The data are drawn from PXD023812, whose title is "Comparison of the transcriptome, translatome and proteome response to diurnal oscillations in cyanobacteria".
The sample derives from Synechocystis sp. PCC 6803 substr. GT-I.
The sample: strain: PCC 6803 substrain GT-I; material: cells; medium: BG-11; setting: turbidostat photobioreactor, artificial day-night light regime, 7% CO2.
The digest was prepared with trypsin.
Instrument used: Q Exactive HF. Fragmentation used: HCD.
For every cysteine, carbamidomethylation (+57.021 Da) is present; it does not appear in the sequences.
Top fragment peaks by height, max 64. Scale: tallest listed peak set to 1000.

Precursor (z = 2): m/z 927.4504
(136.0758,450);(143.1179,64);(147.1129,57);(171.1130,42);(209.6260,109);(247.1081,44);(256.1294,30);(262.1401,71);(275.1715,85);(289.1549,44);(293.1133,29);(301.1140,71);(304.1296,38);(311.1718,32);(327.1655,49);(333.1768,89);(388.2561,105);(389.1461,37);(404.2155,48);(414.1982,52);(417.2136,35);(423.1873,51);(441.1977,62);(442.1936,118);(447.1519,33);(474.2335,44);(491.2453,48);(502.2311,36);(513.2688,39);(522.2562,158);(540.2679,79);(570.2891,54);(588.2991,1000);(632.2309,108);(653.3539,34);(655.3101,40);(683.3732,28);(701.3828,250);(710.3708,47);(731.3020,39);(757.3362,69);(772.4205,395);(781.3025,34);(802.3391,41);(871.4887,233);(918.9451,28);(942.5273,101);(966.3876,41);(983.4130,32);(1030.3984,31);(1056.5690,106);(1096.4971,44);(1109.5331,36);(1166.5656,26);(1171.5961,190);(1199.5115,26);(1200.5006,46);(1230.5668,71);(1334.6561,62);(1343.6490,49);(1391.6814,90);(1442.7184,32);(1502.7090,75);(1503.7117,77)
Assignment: GLYT(fo)GYDNAVALPSAADK
Est. probability: 0.90
PTMs: formylation on T4 | Chemical formula: C82H124N20O29 | Theoretical neutral mass: 1852.8843 Da | Error: +1.0 ppm | Share of listed intensity explained: 69% | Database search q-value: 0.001 | Species: Synechocystis sp. | Observed mass: 1852.886 Da | Stretches of unproven order: G1-L2, Y3-T4
Fragment annotation:
m/z 136.0758: immonium Y
m/z 143.1179: a2
m/z 147.1129: y1
m/z 171.1130: b2
m/z 256.1294: int PSA
m/z 262.1401: y2
m/z 293.1133: int YT(fo)
m/z 301.1140: int DNA
m/z 327.1655: int PSAA
m/z 333.1768: y3
m/z 404.2155: y4
m/z 442.1936: int PSAAD
m/z 491.2453: y5
m/z 502.2311: b5-H2O
m/z 570.2891: y6-H2O
m/z 588.2991: y6
m/z 683.3732: y7-H2O
m/z 701.3828: y7
m/z 772.4205: y8
m/z 871.4887: y9
m/z 918.9451: precursor-NH3++
m/z 942.5273: y10
m/z 966.3876: b9-NH3
m/z 983.4130: b9
m/z 1056.5690: y11
m/z 1171.5961: y12
m/z 1334.6561: y13
m/z 1391.6814: y14
m/z 1502.7090: y15-H2O
m/z 1503.7117: b15-H2O